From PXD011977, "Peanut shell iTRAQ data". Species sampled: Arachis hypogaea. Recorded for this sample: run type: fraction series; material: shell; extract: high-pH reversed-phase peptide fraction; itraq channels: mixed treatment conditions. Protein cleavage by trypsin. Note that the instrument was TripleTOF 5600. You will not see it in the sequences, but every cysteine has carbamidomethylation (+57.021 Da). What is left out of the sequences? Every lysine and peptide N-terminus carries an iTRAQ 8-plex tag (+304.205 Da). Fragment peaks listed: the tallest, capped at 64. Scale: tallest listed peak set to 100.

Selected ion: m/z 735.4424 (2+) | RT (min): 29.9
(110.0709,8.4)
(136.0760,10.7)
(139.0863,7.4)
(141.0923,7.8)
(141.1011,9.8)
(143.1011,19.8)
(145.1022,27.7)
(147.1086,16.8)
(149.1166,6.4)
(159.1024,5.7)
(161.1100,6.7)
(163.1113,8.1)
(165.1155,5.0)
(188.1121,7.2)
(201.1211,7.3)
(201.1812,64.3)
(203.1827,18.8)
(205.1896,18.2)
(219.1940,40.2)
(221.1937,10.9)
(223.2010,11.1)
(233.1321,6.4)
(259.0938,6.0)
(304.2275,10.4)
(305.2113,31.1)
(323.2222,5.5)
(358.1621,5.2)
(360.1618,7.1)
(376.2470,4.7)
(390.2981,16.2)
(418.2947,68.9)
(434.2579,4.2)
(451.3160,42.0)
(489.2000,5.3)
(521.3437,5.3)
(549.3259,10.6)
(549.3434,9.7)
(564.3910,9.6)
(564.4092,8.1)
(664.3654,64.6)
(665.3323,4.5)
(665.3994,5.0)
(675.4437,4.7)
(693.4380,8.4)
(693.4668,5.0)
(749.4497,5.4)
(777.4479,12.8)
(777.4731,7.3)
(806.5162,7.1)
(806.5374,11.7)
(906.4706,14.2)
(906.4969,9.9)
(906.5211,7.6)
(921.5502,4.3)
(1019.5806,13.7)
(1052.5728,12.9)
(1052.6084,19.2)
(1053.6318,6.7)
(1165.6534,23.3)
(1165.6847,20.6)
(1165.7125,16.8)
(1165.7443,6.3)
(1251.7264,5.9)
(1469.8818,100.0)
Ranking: {"IMDIELK": "35%", "LMDLELK": "30%", "LMDIELK": "30%"}
Measured neutral mass: 1468.870 Da
Fragment ions for the leading candidate:
ion	m/z
whole tag	305.2113
internal DIE	358.1621
internal MDI	360.1618
a1	390.2981
b1	418.2947
y1	451.3160
internal MDIE	489.2000
a2	521.3437
b2	549.3434
y2	564.4092
b3	664.3654
y3-H2O	675.4437
y3	693.4380
b4	777.4479
y4	806.5374
b5	906.4969
y5	921.5502
b6	1019.5806
y6	1052.6084
p	1469.8818